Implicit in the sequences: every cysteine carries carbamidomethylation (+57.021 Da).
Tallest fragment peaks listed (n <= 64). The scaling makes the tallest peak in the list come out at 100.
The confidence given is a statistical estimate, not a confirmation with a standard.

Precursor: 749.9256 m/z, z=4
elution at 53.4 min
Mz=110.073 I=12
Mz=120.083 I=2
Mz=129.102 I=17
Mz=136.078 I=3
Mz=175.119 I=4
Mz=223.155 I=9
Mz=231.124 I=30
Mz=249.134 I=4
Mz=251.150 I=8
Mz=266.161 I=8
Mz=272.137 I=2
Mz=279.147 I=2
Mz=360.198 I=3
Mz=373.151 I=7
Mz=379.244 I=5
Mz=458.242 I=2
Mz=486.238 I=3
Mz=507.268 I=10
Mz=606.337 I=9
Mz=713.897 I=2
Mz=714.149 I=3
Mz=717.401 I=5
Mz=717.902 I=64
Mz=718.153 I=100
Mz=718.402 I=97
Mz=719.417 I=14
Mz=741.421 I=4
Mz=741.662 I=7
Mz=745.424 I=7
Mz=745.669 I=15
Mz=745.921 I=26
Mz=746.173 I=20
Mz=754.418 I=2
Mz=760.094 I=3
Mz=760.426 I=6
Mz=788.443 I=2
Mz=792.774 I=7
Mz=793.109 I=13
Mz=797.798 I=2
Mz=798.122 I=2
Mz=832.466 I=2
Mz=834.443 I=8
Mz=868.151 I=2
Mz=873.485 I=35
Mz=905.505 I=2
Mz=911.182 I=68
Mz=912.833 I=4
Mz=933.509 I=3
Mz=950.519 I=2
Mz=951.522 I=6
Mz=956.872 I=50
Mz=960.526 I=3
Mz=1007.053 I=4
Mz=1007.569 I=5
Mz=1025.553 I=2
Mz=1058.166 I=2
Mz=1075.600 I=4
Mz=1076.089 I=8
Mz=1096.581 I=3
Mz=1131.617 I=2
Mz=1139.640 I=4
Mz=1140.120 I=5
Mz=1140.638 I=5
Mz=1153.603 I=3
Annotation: 175.119 -> y_1 +R, 360.198 -> y_3 +AN, 507.268 -> y_4 +F, 606.337 -> y_5 +V, 719.417 -> y_6 +I, 834.443 -> y_7 +D, 933.509 -> y_8 +V, 1096.581 -> y_9 +Y, 1153.603 -> y_10 +G, 754.418 -> y_13++ +LQL, 832.466 -> y_14++ +R, 1025.553 -> y_18++, 792.774 -> y_21+++ +GLR, 873.485 -> y_23+++ +IE, 911.182 -> y_24+++ +I, 956.872 -> y_25+++ +H, 717.902 -> y_25++++, 266.161 -> b_2 +KH, 379.244 -> b_3 +I, 745.424 -> b_13++, 1139.640 -> b_20++, 760.094 -> b_20+++, 797.798 -> b_21+++ +I, 272.137 -> y_2-NH3, 249.134 -> b_2-NH3, 745.669 -> precursor-NH3++++, 110.073 -> imm. H, 120.083 -> imm. F, 136.078 -> imm. Y, 718.153 -> y_25++++ isotope, 718.402 -> y_25++++ 2nd isotope, 745.921 -> precursor-NH3++++ isotope, 746.173 -> precursor-NH3++++ 2nd isotope, 760.426 -> b_20+++ isotope, 793.109 -> y_21+++ isotope
Likeliest peptide: KHIIEGLRGSLERLQLGYVDIVFANR
Match confidence: 0.99
Modified residues: none | Molecular formula: C135H222N40O37 | Calculated monoisotopic mass: 2995.6720 Da | Bond coverage: 16 of 25 | Protein match: Voltage-gated potassium channel subunit beta-3 (KCNAB3, O43448) | Measured neutral mass: 2995.673 Da | Order not shown by the fragments: I4-E5, G6-R8, G9-E12, L14-L16, A24-N25

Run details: Taxonomy: Homo sapiens. Proteolytic enzyme: trypsin. Precursors were fragmented using HCD.